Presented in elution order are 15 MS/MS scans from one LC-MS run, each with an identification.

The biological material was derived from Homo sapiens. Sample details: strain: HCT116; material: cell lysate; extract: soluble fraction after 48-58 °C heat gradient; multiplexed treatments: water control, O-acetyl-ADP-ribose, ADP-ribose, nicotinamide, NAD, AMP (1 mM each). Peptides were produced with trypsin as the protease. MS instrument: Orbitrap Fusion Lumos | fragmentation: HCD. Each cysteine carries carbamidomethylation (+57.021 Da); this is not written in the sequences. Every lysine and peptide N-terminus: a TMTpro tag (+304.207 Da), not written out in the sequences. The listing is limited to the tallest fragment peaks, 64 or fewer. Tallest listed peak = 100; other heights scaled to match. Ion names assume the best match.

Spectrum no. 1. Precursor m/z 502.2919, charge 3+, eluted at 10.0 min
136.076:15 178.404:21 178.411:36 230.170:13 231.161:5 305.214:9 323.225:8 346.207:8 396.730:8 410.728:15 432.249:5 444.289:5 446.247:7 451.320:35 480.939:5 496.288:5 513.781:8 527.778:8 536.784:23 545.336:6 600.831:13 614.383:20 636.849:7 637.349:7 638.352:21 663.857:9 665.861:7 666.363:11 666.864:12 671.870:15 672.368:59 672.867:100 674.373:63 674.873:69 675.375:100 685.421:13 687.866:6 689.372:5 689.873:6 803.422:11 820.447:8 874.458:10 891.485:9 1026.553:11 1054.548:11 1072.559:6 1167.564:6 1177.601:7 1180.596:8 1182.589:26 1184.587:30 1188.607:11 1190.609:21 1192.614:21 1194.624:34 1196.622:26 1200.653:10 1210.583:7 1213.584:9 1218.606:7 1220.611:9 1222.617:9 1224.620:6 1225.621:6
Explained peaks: b3-NH3 674.373, y1 451.320, y2 614.383, b4++ 410.728, imm(Y) 136.076, y3 685.421, a6 1026.553, b4-NH3 803.422, b6 1054.548, b5-NH3 874.458, b5 891.485, tag ion 305.214, b6++ 527.778, b3++ 346.207, b4 820.447, b5++ 446.247, b2-NH3 545.336, precursor-H2O+++ 496.288, b1++ 231.161
Assignment: RTEEAYK (99%)
Chemical formula: C54[13C]14H111N13[15N]4O20
Precursor error: -0.2 ppm
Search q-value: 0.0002
Source protein: Ceramide transfer protein (CERT1, Q9Y5P4)

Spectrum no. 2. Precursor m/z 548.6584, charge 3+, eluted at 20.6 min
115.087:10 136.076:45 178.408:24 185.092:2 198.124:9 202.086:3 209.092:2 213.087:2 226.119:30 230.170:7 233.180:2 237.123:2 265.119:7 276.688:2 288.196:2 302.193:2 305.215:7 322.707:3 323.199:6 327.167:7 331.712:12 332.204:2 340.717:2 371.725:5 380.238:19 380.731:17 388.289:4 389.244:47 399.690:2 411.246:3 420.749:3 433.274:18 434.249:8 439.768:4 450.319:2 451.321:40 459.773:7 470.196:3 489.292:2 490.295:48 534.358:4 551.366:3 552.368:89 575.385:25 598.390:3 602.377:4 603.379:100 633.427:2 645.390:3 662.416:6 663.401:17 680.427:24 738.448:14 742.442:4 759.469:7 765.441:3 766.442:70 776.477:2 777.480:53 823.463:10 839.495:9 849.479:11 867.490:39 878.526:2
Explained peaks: b3 603.379, y2 552.368, b4 766.442, y4 777.480, b2 490.295, y4++ 389.244, imm(Y) 136.076, y1 451.321, b5 867.490, int PQ 226.119, a3 575.385, y3 680.427, y4-H2O++ 380.238, b1 433.274, y3-NH3 663.401, y4-NH3++ 380.731, a4 738.448, y3-H2O++ 331.712, b5-H2O 849.479, a5 839.495, int PQ-CO 198.124, tag ion 305.215, int TPQ 327.167, int YT 265.119, y4-H2O 759.469, y3-H2O 662.416, y5++ 439.768, y2-H2O 534.358, y3++ 340.717, int YT-CO 237.123, y2++ 276.688, y5 878.526, y3-NH3++ 332.204
Assignment: QGLYTPQTK (99%)
Chemical formula: C62[13C]14H124N14[15N]4O21
Precursor error: -0.4 ppm
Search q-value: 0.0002
Source protein: Kinetochore protein NDC80 homolog (NDC80, O14777)

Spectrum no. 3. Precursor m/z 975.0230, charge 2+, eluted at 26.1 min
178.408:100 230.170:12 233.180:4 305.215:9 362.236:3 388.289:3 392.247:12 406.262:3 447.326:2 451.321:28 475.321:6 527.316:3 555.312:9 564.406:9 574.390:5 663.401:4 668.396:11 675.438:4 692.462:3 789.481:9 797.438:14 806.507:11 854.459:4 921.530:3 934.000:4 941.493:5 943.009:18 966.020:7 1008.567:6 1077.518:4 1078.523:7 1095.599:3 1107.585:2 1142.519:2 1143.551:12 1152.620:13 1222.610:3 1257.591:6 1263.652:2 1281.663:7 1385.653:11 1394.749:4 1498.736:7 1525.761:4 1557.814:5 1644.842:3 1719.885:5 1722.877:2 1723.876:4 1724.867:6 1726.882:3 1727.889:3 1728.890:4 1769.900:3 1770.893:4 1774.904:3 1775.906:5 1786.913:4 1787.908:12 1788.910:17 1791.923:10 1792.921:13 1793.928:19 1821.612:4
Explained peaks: y1 451.321, b4 797.438, y8 1152.620, b8 1143.551, b1 392.247, b3 668.396, y4 806.507, b10 1385.653, b2 555.312, tag ion 305.215, y4-NH3 789.481, y2 564.406, precursor-H2O++ 966.020, y9 1281.663, b11 1498.736, b9 1257.591, y6 1008.567, y11 1557.814, b6 941.493, b5 854.459, y10 1394.749, y3-NH3 675.438, y3 692.462, y7 1095.599, y5 921.530, a2 527.316, y9-H2O 1263.652
Assignment: SYLEGSSDNQLK (99%)
Chemical formula: C72[13C]14H139N17[15N]4O29
Precursor error: -4.3 ppm
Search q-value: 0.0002
Source protein: Probable ATP-dependent RNA helicase DDX20 (DDX20, Q9UHI6)

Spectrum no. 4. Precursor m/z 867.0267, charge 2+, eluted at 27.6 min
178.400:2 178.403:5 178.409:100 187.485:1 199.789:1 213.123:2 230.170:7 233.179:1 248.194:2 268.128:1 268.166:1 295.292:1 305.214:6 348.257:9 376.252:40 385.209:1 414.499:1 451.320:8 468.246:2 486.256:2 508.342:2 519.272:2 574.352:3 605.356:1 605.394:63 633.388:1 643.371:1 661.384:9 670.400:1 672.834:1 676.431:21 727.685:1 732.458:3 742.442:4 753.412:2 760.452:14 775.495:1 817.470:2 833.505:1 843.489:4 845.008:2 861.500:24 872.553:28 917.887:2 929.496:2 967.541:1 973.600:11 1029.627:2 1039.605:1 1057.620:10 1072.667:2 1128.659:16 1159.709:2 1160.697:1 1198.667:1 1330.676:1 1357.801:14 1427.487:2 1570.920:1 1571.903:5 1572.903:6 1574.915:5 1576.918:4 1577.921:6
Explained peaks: y3 605.394, b1 376.252, y6 872.553, b6 861.500, y4 676.431, b9 1128.659, y11 1357.801, b5 760.452, y7 973.600, b8 1057.620, a1 348.257, b4 661.384, y1 451.320, tag ion 305.214, b5-H2O 742.442, b6-H2O 843.489, a5 732.458, b3 574.352, int PTSVT 486.256, y9 1159.709, y2 508.342, a8 1029.627, y8 1072.667, y5 775.495, b4-H2O 643.371, a6 833.505, a4 633.388, y11-H2O++ 670.400, int PTSV 385.209, b8-H2O 1039.605, int PVA 268.166
Assignment: APTSVTPVAPGK (99%)
Chemical formula: C66[13C]14H135N15[15N]4O22
Precursor error: +0.5 ppm
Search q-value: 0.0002
Source protein: mRNA-decapping enzyme 1B (DCP1B, Q8IZD4)

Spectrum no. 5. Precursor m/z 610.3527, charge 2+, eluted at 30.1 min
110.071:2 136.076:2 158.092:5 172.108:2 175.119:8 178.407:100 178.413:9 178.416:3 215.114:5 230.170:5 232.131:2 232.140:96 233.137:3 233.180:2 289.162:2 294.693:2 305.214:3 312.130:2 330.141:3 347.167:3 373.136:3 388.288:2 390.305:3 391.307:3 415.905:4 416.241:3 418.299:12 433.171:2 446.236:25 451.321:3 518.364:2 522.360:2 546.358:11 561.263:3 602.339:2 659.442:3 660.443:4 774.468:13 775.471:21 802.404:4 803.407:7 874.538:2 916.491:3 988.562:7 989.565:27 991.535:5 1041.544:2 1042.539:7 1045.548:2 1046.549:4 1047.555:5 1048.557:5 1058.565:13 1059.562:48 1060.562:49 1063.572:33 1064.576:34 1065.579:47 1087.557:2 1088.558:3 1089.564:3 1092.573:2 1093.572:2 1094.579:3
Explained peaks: y2 232.140, y4 446.236, b4 774.468, b1 418.299, b2 546.358, y1 175.119, b6 988.562, y2-NH3 215.114, y1-NH3 158.092, y7 802.404, y3 347.167, y3-NH3 330.141, y5 561.263, b3 659.442, tag ion 305.214, a1 390.305, a2 518.364
Assignment: LQIDVDGR (99%)
Chemical formula: C46[13C]7H91N13[15N]2O17
Precursor error: +1.3 ppm
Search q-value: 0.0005
Source protein: RNA cytosine C(5)-methyltransferase NSUN2 (NSUN2, Q08J23)

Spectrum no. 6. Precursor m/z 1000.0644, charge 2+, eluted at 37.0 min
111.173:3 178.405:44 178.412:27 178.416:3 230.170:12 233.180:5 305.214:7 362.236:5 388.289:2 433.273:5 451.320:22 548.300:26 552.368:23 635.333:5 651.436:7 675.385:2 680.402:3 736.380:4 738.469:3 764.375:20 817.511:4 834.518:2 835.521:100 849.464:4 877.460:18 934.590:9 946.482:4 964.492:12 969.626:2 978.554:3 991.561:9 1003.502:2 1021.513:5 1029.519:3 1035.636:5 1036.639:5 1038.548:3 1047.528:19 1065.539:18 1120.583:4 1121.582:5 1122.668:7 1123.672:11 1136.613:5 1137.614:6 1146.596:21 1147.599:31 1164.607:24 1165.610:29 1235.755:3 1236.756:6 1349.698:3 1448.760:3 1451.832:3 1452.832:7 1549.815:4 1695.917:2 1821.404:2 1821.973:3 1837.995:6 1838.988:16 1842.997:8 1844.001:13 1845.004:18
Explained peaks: y5 835.521, b9 isotope 1165.610, b3 548.300, b9 1164.607, y2 552.368, y1 451.320, b9-H2O 1146.596, b5 764.375, b8-H2O 1047.528, b8 1065.539, b6 877.460, b7 964.492, precursor-NH3++ 991.561, y6 934.590, tag ion 305.214, y3 651.436, y8 1122.668, a9 isotope 1137.614, y7 isotope 1036.639, a9 1136.613, b1 362.236, y7 1035.636, b4 635.333, b2 433.273, b7-H2O 946.482, a6 849.464, a5 736.380, y5-H2O 817.511, y4 738.469, y9 1235.755, y11 1451.832
Assignment: GADSELSTVPSVTK (99%)
Chemical formula: C74[13C]14H149N17[15N]4O30
Precursor error: +0.6 ppm
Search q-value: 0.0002
Source protein: 28S rRNA (cytosine(4447)-C(5))-methyltransferase (NOP2, P46087)

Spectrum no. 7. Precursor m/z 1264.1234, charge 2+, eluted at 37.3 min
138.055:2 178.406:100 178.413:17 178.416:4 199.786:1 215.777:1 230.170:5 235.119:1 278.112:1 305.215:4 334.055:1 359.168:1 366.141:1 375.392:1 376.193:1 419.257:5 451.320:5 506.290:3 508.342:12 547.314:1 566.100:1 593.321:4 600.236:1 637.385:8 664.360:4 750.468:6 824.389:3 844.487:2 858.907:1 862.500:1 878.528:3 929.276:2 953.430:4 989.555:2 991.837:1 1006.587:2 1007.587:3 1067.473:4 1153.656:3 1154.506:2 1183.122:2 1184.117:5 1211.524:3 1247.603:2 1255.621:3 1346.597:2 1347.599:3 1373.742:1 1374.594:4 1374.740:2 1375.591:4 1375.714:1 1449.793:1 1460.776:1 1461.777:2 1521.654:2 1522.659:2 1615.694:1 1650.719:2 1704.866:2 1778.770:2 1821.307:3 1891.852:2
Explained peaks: y2 508.342, y3 637.385, y4 750.468, y1 451.320, b1 419.257, b10 isotope 1375.591, b3 593.321, tag ion 305.215, b6 953.430, b10 1374.594, b7 1067.473, b4 664.360, b5 824.389, b9 1211.524, precursor-NH3++ 1255.621, y6 isotope 1007.587, b2 506.290, y7 1153.656, a10 isotope 1347.599, y5 878.528, y9 isotope 1374.740, y6 1006.587, b11 isotope 1522.659, b11 1521.654, y10 isotope 1461.777, b8 1154.506, a10 1346.597, y6-NH3 989.555, y9 1373.742, y10 1460.776
Assignment: NSSACENSGYFQQLEGK (99%)
Chemical formula: C95[13C]14H169N25[15N]4O37S
Precursor error: +0.7 ppm
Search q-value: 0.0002
Source protein: 7-methylguanosine phosphate-specific 5'-nucleotidase (NT5C3B, Q969T7)

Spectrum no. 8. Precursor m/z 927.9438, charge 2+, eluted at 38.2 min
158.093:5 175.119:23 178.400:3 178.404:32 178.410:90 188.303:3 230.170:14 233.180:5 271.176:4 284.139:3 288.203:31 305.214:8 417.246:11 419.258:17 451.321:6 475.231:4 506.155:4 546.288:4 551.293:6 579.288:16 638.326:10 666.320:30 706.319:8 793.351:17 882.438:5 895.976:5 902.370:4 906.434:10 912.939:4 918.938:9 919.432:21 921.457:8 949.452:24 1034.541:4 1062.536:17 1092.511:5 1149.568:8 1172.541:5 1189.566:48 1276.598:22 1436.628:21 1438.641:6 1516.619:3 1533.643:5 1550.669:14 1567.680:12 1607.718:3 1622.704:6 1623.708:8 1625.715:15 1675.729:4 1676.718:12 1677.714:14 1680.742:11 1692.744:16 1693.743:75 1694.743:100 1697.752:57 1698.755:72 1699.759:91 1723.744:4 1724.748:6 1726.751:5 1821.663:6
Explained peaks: y9 1189.566, y2 288.203, b3 666.320, b5 949.452, y1 175.119, y10 1276.598, y11 1436.628, precursor-NH3++ 919.432, b6 1062.536, b1 419.258, y6 793.351, b2 579.288, b10-NH3 1550.669, b10 1567.680, y3 417.246, y7 906.434, a3 638.326, precursor-H2O++ 918.938, tag ion 305.214, b7 1149.568, y5 706.319, a5 921.457, b9 1438.641, a2 551.293, y8 1092.511, y9-NH3 1172.541, y1-NH3 158.093, int SCEE 506.155, a6 1034.541, y4 546.288, y2-NH3 271.176
Assignment: NCSPWLSCEELR (99%)
Chemical formula: C72[13C]7H124N20[15N]2O25S2
Precursor error: +0.3 ppm
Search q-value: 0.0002
Source protein: Protein O-mannose kinase (POMK, Q9H5K3)

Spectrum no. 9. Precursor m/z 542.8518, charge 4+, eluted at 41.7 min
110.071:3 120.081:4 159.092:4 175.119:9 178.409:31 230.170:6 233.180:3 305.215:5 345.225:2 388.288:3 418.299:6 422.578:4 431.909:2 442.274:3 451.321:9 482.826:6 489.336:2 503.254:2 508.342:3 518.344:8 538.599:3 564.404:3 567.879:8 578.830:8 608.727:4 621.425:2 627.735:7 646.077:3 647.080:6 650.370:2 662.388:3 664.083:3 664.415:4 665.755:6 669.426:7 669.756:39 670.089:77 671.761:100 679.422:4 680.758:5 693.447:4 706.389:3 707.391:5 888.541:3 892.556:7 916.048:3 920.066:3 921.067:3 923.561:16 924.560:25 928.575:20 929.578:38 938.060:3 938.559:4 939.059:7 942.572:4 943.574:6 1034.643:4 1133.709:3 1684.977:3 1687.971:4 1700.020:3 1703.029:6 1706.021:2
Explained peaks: y1 175.119, b5++ 567.879, b4++ 518.344, b9+++ 627.735, b1 418.299, b3++ 482.826, tag ion 305.215, y6 1034.643, imm(W) 159.092, b8+++ 608.727, precursor-NH3++++ 538.599, y7 1133.709, y3 345.225
Assignment: LNKAVWAKGIR (90%)
Chemical formula: C82[13C]21H173N21[15N]6O22
Precursor error: +0.3 ppm
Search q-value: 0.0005
Source protein: Large ribosomal subunit protein eL31 (RPL31, P62899)

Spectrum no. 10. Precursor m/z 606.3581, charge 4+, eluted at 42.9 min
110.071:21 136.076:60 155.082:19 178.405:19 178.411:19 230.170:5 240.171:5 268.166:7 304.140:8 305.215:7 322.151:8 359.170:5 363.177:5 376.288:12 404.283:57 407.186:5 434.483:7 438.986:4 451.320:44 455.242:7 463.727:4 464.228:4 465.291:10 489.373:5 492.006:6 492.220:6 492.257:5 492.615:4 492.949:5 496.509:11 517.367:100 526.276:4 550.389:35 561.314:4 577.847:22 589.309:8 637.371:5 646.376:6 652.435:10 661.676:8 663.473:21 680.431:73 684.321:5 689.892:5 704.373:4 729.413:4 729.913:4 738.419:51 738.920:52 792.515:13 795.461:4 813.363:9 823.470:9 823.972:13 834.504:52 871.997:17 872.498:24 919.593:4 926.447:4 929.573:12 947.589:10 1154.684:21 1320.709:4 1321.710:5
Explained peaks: b2 517.367, b3 680.431, imm(Y) 136.076, b1 404.283, b11-NH3++ 738.920, b5 834.504, y10++ 738.419, y1 451.320, y2 550.389, y13++ isotope 872.498, y7++ 577.847, y3 663.473, imm(H) 110.071, y7 1154.684, int PG 155.082, y13++ 871.997, y4 792.515, y12++ isotope 823.972, y5 929.573, a1 376.288, y5++ 465.291, a3 652.435, b6 947.589, y12++ 823.470, int PSH-H2O 304.140, int PGLPSH 589.309, int PSH 322.151, int PGL 268.166, tag ion 305.215, y8++ 646.376, int PQHE 492.220, y9++ 689.892, y10+++ isotope 492.949, int HPQ 363.177, int PSHPQH 684.321, y8-H2O++ 637.371, a2 489.373, y10+++ 492.615, int PQHELV 704.373, y10-NH3++ 729.913, y10-H2O++ 729.413, a6 919.593
Assignment: VIYPGLPSHPQHELVK (99%)
Chemical formula: C101[13C]14H182N24[15N]4O28
Precursor error: +0.1 ppm
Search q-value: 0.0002
Source protein: Cystathionine gamma-lyase (CTH, P32929)

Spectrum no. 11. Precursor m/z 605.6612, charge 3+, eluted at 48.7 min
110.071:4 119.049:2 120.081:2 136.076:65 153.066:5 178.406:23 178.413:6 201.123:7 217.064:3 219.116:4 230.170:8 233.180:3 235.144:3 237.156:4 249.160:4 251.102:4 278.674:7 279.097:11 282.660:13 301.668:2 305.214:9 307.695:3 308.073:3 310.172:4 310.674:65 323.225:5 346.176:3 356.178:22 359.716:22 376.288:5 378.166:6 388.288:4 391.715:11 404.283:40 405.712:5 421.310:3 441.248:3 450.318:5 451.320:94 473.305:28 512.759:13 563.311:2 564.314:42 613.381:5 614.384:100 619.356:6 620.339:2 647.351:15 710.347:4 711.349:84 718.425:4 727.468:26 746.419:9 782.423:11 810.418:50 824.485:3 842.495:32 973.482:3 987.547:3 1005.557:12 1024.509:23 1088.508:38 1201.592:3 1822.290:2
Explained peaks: y2 614.384, y1 451.320, b3 711.349, imm(Y) 136.076, b4 810.418, b2 564.314, b1 404.283, b6 1088.508, y4 842.495, y3 727.468, b6-CH4SO 1024.509, b3-CH4SO 647.351, y5 1005.557, int YD 279.097, a4 782.423, b4-CH4SO 746.419, tag ion 305.214, int VYD 378.166, a1 376.288, int YD-CO 251.102, b5 973.482, y2++ 307.695, b7 1201.592, y5-H2O 987.547, y4-H2O 824.485, int CM[Oxidation] 308.073
Assignment: VCM[Oxidation]VYDLYK (99%)
Chemical formula: C70[13C]14H133N13[15N]4O22S2
Precursor error: +0.8 ppm
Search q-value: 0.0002
Source protein: Bifunctional purine biosynthesis protein ATIC (ATIC, P31939)

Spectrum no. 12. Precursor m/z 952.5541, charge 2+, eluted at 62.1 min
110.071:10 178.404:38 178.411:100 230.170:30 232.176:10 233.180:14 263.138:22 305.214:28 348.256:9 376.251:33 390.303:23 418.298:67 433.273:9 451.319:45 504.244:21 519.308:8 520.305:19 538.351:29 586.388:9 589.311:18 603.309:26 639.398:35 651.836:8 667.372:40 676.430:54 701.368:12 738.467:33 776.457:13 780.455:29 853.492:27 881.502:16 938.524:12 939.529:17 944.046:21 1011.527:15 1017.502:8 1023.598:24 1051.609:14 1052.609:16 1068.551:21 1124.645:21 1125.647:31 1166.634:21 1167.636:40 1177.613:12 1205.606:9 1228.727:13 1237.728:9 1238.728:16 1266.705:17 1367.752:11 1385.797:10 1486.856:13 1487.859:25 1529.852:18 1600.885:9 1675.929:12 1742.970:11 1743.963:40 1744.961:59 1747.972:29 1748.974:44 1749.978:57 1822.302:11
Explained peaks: y1 451.319, b4 667.372, y3 639.398, b1 376.251, y4 738.467, y2 538.351, b5 780.455, tag ion 305.214, y5 853.492, y7 1023.598, precursor-NH3++ 944.046, b9 1166.634, y8 1124.645, b3 520.305, b6 881.502, b8 isotope 1052.609, b8 1051.609, b7 938.524, y9 1237.728, a1 348.256, b2 433.273
Assignment: AGSFITGIDVTSK (99%)
Chemical formula: C73[13C]14H144N16[15N]4O26
Precursor error: +1.3 ppm
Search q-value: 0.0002
Source protein: Nuclear cap-binding protein subunit 3 (NCBP3, Q53F19)

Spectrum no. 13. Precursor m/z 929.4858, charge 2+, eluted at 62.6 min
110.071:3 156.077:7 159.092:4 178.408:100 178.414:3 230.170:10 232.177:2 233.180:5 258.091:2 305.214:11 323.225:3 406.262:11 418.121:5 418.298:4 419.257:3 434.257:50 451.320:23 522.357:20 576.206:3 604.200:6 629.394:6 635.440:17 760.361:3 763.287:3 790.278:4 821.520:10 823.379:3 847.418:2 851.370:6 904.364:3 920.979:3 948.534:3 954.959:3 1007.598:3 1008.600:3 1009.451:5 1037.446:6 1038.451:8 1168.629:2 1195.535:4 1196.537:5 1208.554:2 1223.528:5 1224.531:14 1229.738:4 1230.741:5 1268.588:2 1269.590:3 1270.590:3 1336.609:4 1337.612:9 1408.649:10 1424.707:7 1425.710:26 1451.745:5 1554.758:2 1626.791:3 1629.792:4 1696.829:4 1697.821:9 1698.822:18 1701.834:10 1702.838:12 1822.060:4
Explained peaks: b1 434.257, y1 451.320, y2 522.357, y3 635.440, tag ion 305.214, a1 406.262, y4 821.520, y8 1424.707, b4 851.370, b5 1037.446, int PCCW 604.200, b6 1223.528, int PCC 418.121, a6 isotope 1196.537, a5 1009.451, int PCCWW 790.278, imm(W) 159.092, a6 1195.535, b7 1336.609, y5 isotope 1008.600, y5 1007.598, precursor-NH3++ 920.979, a4 823.379
Assignment: EPCCWWLAK (99%)
Chemical formula: C73[13C]14H130N16[15N]4O20S2
Precursor error: +0.4 ppm
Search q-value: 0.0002
Source protein: Fragile X messenger ribonucleoprotein 1 (FMR1, Q06787)

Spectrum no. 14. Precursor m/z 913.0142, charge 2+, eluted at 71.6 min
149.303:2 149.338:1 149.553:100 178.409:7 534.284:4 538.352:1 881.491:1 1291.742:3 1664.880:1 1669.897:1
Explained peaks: b2 534.284, y9 1291.742, y2 538.352, y5 881.491
Assignment: NDPLSLLDDSK (90%)
Chemical formula: C67[13C]14H135N15[15N]4O27
Precursor error: +0.7 ppm
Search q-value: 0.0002
Source protein: Protocadherin gamma-A10 (PCDHGA10, Q9Y5H3)

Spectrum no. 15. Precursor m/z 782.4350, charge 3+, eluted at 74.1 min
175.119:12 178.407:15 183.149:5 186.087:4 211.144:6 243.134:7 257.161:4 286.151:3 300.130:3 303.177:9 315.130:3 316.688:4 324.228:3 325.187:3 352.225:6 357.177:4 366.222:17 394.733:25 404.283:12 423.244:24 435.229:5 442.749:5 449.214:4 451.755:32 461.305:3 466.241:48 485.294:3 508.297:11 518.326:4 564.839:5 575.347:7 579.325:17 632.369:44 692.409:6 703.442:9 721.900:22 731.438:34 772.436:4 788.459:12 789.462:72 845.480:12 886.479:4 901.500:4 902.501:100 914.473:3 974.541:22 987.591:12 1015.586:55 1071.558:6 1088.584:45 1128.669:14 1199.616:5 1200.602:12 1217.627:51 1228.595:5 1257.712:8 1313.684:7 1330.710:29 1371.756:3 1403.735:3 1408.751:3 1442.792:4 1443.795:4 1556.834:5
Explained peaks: b9 902.501, y6 789.462, b10 1015.586, y10 1217.627, y3 466.241, y9 1088.584, b5 632.369, b6 731.438, y11 1330.710, y8 974.541, y4 579.325, b11 1128.669, b1 404.283, y1 175.119, b8 845.480, b7 788.459, a10 987.591, y10-NH3 1200.602, y2 303.177, a6 703.442, b12 1257.712, int LE 243.134, b4 575.347, y11-NH3 1313.684, y9-NH3 1071.558, int PL 211.144, y5 692.409, y10-H2O 1199.616, int PL-CO 183.149, b15 1556.834, y3-NH3 449.214, int LEN 357.177, y12 1443.795, b14 1442.792, y7-NH3 886.479, y6-NH3 772.436, b3 518.326, int NA 186.087, int ENA 315.130, b2 461.305, b13 1371.756, int NPL 325.187, y2-NH3 286.151, int NAN 300.130, int PLI 324.228
Assignment: VGGGGVGGGLLENANPLIYQR (99%)
Chemical formula: C97[13C]7H170N28[15N]2O31
Precursor error: +0.3 ppm
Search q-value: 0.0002
Source protein: Cytosolic iron-sulfur assembly component 2B (CIAO2B, Q9Y3D0)